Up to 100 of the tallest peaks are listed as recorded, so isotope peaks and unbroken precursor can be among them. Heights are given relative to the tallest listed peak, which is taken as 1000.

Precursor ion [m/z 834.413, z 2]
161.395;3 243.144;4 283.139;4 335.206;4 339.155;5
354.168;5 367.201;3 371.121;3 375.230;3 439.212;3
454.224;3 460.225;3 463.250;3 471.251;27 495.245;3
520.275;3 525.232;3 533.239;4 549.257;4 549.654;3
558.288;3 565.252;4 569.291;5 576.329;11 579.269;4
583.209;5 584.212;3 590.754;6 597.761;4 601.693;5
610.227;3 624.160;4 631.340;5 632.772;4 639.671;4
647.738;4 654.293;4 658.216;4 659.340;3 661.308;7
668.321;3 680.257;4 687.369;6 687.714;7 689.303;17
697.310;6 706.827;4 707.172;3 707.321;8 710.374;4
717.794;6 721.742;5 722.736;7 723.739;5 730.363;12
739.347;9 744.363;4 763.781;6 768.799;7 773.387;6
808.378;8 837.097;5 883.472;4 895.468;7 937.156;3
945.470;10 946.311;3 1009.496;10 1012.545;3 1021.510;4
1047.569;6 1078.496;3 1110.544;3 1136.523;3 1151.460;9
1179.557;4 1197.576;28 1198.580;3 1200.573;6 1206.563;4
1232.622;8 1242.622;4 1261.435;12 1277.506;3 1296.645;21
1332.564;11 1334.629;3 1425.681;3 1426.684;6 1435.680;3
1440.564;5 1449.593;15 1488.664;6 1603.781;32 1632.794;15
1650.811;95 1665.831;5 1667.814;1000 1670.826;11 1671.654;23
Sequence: NKEVSTNTAM[+15.9949]IQTSK - 90%
PTMs: oxidation on M10
Formula: C67H118N20O27S
Theoretical neutral mass: 1666.8196 Da
Intensity explained: 66%
Backbone bonds with an ion: 8 of 14
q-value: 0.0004
Source protein: Keratin, type I cytoskeletal 13 (KRT13, P13646)
Precursor neutral mass: 1666.811 Da
Peak identities:
* 463.250 = y4
* 576.329 = y5
* 1009.496 = y9
* 1110.544 = y10
* 1197.576 = y11
* 1296.645 = y12
* 1425.681 = y13
* 243.144 = b2
* 471.251 = b4
* 558.288 = b5
* 659.340 = b6
* 945.470 = b9
* 1179.557 = y11-H2O
* 454.224 = b4-NH3
* 631.340 = a6
* 1667.814 = p
* 1198.580 = y11 13C

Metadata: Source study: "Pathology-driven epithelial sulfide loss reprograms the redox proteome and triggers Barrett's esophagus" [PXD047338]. This sample is of Homo sapiens origin. The study examines protein persulfidation and total proteome changes in esophageal epithelium across healthy squamous, reflux-exposed (GERD) and metaplastic (Barrett's esophagus) tissue from patients. Experimental models altering hydrogen sulfide levels are also used. The peptides come from proteins digested with trypsin. Spectra from timsTOF Pro 2.